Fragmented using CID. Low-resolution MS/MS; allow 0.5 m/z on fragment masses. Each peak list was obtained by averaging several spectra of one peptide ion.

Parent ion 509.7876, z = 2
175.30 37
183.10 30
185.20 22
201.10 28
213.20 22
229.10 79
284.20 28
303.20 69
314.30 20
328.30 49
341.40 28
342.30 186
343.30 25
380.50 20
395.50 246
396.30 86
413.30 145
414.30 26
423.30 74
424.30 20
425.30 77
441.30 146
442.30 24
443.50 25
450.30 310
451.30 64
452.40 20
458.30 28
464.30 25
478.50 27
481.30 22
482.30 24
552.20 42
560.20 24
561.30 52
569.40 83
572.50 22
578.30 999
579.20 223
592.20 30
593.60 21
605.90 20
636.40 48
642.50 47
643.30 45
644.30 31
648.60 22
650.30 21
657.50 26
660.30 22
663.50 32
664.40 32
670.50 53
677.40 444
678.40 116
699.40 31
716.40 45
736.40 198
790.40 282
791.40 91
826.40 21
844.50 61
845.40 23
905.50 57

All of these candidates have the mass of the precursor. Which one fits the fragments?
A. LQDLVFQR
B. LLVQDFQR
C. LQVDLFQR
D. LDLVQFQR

Answer: D, LDLVQFQR.

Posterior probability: 0.99
Ion assignments:
a2	201.10
b2	229.10
y2	303.20
a3	314.30
b3	342.30
a4	413.30
b4-H2O	423.30
b4-H2O 13C	424.30
b4	441.30
b4 13C	442.30
y3	450.30
y3 13C	451.30
y4-NH3	561.30
b5	569.40
y4	578.30
y4 13C	579.20
y5	677.40
y5 13C	678.40
b6-NH3	699.40
b6	716.40
y6	790.40
y6 13C	791.40
b7-H2O	826.40
b7	844.50
b7 13C	845.40
y7	905.50